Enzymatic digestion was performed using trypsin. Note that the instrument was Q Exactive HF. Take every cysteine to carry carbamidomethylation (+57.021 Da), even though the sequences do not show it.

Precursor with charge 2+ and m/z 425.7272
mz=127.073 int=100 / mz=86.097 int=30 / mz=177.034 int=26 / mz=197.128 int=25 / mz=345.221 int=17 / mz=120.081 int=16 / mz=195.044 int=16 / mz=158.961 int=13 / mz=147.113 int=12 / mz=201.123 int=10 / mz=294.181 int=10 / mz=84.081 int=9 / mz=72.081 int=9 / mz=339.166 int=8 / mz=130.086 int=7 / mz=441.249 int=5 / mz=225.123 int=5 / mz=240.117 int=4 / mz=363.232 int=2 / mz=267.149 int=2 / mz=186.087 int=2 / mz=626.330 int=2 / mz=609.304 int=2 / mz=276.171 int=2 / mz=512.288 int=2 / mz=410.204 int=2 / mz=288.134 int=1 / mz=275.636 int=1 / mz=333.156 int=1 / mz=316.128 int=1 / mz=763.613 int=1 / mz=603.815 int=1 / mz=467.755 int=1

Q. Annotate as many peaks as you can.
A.
mz,ion
147.11,y1
294.18,y2
441.25,y3
512.29,y4
626.33,y5
225.12,b2
339.17,b3
410.20,b4
130.09,y1-NH3
276.17,y2-H2O
609.30,y5-NH3
197.13,a2
333.16,int. NAF
84.08,immonium K-NH3
86.10,immonium L/I
120.08,immonium F

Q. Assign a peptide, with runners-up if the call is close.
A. (pyro)-QINAFFK
ID confidence: 0.99
Runners-up: none

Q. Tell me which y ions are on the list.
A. y1, y2, y3, y4 and y5.

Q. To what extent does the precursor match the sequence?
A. By calculation the m/z is 425.7265, which means an error of +1.6 ppm.

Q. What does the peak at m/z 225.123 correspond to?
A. Ion: b2. m/z: 225.123. Corresponds to the first 2 residues (QI), charge 1+.

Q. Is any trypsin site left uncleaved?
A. Zero.